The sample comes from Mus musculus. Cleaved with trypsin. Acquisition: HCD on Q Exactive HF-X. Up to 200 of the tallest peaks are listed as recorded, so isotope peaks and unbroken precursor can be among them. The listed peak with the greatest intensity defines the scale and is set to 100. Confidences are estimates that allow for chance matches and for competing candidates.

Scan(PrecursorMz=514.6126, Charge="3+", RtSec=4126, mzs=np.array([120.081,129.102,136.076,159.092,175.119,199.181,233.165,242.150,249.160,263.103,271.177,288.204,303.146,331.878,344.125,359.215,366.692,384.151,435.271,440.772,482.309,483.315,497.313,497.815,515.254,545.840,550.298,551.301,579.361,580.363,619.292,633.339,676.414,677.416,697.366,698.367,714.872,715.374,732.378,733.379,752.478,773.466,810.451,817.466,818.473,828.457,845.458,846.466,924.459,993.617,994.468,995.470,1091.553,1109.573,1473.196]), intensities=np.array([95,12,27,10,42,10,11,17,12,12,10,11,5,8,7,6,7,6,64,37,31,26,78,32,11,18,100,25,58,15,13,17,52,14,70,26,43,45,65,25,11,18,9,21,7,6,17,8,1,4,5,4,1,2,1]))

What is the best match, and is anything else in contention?
IYRQGNLFDFLR
Chance of being right: 99%

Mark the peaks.
120.081 is immonium F | 136.076 is immonium Y | 175.119 is y(1)+ | 249.160 is a(2)+ | 263.103 is internal FD | 271.177 is y(2)-NH3+ | 288.204 is y(2)+ | 366.692 is b(6)++ | 435.271 is y(3)+ | 550.298 is y(4)+ | 551.301 is y(4)+ isotope | 633.339 is y(10)++ | 697.366 is y(5)+ | 698.367 is y(5)+ isotope | 714.872 is y(11)++ | 715.374 is y(11)++ isotope | 732.378 is b(6)+ | 733.379 is b(6)+ isotope | 810.451 is y(6)+ | 817.466 is a(7)+ | 818.473 is a(7)+ isotope | 845.458 is b(7)+ | 846.466 is b(7)+ isotope | 1091.553 is y(9)-H2O+ | 1109.573 is y(9)+
Another precursor seems to contribute: LQQLALGRLPPPPPPPLPR, 4+, precursor 515.07. Ions: 242.150 is b(2)+ | 482.309 is y(4)+ | 579.361 is y(5)+ | 676.414 is y(6)+ | 773.466 is y(7)+ | 993.617 is b(9)+